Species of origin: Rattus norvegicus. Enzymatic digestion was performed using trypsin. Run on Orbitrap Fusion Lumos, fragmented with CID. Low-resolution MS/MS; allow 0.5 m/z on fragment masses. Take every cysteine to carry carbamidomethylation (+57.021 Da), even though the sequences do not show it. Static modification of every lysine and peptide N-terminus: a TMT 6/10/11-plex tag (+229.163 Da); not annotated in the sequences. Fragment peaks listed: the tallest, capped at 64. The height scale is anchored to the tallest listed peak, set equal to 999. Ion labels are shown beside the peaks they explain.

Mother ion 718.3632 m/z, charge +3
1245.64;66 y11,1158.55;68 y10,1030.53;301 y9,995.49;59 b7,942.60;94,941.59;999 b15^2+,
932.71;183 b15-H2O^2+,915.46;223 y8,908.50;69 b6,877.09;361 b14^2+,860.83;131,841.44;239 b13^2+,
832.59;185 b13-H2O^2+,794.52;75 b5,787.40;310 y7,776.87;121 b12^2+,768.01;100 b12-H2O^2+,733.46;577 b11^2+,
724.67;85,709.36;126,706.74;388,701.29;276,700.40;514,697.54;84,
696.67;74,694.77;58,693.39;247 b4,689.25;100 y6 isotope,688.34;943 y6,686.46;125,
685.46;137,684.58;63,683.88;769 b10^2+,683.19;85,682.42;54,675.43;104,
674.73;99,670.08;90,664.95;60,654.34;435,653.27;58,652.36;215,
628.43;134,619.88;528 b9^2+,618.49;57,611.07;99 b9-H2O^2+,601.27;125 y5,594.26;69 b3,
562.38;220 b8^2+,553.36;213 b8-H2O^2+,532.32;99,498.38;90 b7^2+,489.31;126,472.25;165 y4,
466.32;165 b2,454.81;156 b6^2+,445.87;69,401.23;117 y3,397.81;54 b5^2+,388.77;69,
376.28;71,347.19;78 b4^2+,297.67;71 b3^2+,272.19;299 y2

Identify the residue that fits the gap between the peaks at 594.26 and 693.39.
The spacing comes out at 99.13. That corresponds to valine (V), residue mass 99.07.

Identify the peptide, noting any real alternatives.
VHQVTNSQDQVSEAEPR [0.99]

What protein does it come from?
eEF1A lysine and N-terminal methyltransferase (Mettl13, A0A8I5ZV13), residues 183 to 199.

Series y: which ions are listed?
y2, y3, y4, y5, y6, y7, y8, y9, y10 and y11.

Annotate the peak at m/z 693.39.
Identity of m/z 693.39: b4 - the first 4 residues (VHQV), charge 1+.

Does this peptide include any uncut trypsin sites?
Missed sites: 0.